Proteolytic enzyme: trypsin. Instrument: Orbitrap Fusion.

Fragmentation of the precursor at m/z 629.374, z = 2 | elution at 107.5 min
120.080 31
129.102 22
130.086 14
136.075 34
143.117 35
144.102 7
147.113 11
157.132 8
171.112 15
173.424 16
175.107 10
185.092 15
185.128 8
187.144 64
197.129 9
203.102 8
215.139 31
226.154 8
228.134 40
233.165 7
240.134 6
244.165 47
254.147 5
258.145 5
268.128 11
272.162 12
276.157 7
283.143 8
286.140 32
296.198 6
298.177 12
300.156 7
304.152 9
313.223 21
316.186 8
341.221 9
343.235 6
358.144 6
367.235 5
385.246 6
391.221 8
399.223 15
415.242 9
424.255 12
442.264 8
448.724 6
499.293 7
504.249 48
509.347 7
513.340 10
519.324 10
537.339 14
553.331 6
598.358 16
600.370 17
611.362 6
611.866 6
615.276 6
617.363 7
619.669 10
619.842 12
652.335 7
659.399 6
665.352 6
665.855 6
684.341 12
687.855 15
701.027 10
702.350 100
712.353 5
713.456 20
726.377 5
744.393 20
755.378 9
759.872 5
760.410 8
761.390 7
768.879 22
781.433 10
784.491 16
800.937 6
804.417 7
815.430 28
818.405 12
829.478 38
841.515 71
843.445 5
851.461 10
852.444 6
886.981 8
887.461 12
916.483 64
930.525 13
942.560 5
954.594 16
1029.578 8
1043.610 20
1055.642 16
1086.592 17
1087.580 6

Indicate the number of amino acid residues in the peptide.
Number of residues: 13.

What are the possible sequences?
TTTLGAISGLVPK - almost certain

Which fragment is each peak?
147.11 y1
244.17 y2
343.24 y3
513.34 y5
600.37 y6
713.46 y7
784.49 y8
841.52 y9
954.59 y10
1055.64 y11
203.10 b2
304.15 b3
129.10 y1-H2O
130.09 y1-NH3
226.15 y2-H2O
519.32 y11-H2O++
185.09 b2-H2O
286.14 b3-H2O
399.22 b4-H2O
175.11 a2
276.16 a3
240.13 ISG-H2O internal
254.15 TLG-H2O internal
258.15 ISG internal
272.16 TLG internal
367.24 GLVP internal
Looks chimeric with: TITLPETLTIR/2 at m/z 629.37, with b2 215.14, b3 316.19, y7 829.48, y8 942.56, y9 1043.61